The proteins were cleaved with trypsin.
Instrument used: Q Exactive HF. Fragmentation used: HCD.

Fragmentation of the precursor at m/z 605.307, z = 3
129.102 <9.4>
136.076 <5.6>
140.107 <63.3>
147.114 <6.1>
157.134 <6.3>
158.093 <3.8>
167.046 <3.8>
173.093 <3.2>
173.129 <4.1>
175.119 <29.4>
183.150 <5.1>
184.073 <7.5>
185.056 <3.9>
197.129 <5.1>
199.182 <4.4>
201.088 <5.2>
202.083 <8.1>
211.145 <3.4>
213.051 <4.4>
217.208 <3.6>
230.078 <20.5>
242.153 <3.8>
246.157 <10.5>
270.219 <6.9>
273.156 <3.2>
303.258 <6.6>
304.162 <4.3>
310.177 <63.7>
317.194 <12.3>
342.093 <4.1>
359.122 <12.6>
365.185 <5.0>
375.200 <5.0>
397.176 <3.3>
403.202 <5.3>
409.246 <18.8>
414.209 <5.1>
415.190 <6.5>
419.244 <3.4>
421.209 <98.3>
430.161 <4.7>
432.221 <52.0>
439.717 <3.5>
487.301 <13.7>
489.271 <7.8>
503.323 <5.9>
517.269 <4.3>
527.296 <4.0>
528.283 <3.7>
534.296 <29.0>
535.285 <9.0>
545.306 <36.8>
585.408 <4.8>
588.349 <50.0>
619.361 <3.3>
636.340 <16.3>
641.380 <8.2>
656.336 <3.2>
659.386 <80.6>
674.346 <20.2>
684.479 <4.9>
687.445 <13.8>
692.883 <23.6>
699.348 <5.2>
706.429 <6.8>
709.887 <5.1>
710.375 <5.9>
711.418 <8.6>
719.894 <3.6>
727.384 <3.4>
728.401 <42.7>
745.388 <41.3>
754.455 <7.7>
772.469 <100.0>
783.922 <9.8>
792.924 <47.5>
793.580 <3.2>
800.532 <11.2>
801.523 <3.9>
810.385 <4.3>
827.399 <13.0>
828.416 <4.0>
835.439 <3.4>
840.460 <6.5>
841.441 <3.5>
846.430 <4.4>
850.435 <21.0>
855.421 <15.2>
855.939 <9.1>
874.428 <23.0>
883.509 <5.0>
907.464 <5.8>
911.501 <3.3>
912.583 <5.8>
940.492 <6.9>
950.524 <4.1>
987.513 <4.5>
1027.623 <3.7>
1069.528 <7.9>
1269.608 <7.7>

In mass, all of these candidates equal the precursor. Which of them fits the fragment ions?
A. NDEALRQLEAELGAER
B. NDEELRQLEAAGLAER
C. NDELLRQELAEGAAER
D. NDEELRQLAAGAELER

The answer is A.

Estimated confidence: 99%
Peak identities: 158.093 is y1-17; 175.119 is y1; 202.083 is a2; 213.051 is b2-17; 230.078 is b2; 242.153 is int LGA; 273.156 is y5(2+); 304.162 is y2; 342.093 is b3-17; 359.122 is b3; 375.200 is y3; 414.209 is b7(2+); 415.190 is y4-17; 430.161 is b4; 432.221 is y4; 527.296 is y5-18; 528.283 is y5-17; 545.306 is y5; 636.340 is y11(2+); 656.336 is y6-18; 674.346 is y6; 692.883 is y12(2+); 699.348 is b6; 719.894 is y13-17(2+); 728.401 is y13(2+); 745.388 is y7; 783.922 is y14-18(2+); 792.924 is y14(2+); 810.385 is b7-17; 827.399 is b7; 850.435 is y15(2+); 874.428 is y8; 907.464 is parent(2+); 940.492 is b8; 987.513 is y9; 1069.528 is b9; 1269.608 is b11